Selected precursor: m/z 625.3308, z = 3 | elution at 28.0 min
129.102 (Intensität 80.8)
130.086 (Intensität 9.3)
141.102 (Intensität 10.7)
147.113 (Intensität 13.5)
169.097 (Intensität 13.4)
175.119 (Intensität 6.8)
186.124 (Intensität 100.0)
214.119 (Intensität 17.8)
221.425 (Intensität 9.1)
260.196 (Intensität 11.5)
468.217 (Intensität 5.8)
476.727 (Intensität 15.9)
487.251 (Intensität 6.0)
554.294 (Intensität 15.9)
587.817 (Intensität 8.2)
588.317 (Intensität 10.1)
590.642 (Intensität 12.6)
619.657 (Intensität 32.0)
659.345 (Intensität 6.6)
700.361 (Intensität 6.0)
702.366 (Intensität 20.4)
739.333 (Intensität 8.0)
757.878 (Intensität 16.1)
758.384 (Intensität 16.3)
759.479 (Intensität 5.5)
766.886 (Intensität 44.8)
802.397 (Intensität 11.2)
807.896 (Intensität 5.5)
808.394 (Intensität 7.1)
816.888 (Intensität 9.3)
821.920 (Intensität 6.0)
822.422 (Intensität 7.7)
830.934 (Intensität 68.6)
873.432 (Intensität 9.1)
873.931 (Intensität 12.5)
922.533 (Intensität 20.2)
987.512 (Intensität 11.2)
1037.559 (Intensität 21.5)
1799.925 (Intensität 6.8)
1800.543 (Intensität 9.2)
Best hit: NVKESAAHDYTLRELK
Match probability: 0.99
Lower-ranked matches: none close
Modified residues: none
Formula: C81H132N24O27
Calculated mass: 1872.9694 Da
Error: +0.6 ppm
Intensity explained: 78%
Protein: Tyrosine-protein phosphatase non-receptor type 11 (PTPN11, Q06124)
Species: Homo sapiens
Measured neutral mass: 1872.971 Da
Stretches of unproven order: N1-V2, S5-A7, Y10-E14
Peak labels:
129.102 (Intensität 80.8) = y1-H2O
130.086 (Intensität 9.3) = y1-NH3
141.102 (Intensität 10.7) = ?
147.113 (Intensität 13.5) = y1
169.097 (Intensität 13.4) = ?
175.119 (Intensität 6.8) = ?
186.124 (Intensität 100.0) = a2
214.119 (Intensität 17.8) = b2
221.425 (Intensität 9.1) = ?
260.196 (Intensität 11.5) = y2
468.217 (Intensität 5.8) = b9-NH3^2+
476.727 (Intensität 15.9) = b9^2+
487.251 (Intensität 6.0) = ?
554.294 (Intensität 15.9) = y14^3+
587.817 (Intensität 8.2) = y9^2+
588.317 (Intensität 10.1) = y9^2+ isotope
590.642 (Intensität 12.6) = ?
619.657 (Intensität 32.0) = precursor-NH3^3+
659.345 (Intensität 6.6) = ?
700.361 (Intensität 6.0) = b7
702.366 (Intensität 20.4) = y12^2+
739.333 (Intensität 8.0) = ?
757.878 (Intensität 16.1) = y13-H2O^2+
758.384 (Intensität 16.3) = y13-H2O^2+ isotope
759.479 (Intensität 5.5) = ?
766.886 (Intensität 44.8) = y13^2+
802.397 (Intensität 11.2) = ?
807.896 (Intensität 5.5) = b14^2+
808.394 (Intensität 7.1) = b14^2+ isotope
816.888 (Intensität 9.3) = ?
821.920 (Intensität 6.0) = ?
822.422 (Intensität 7.7) = y14-NH3^2+
830.934 (Intensität 68.6) = y14^2+
873.432 (Intensität 9.1) = ?
873.931 (Intensität 12.5) = ?
922.533 (Intensität 20.2) = y7
987.512 (Intensität 11.2) = ?
1037.559 (Intensität 21.5) = y8
1799.925 (Intensität 6.8) = ?
1800.543 (Intensität 9.2) = ?

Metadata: Derived from Homo sapiens. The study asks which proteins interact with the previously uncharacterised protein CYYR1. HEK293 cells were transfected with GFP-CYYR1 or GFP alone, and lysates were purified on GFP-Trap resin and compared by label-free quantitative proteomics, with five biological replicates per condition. Proteins were proteolysed with trypsin. Acquisition: HCD on Q Exactive HF-X.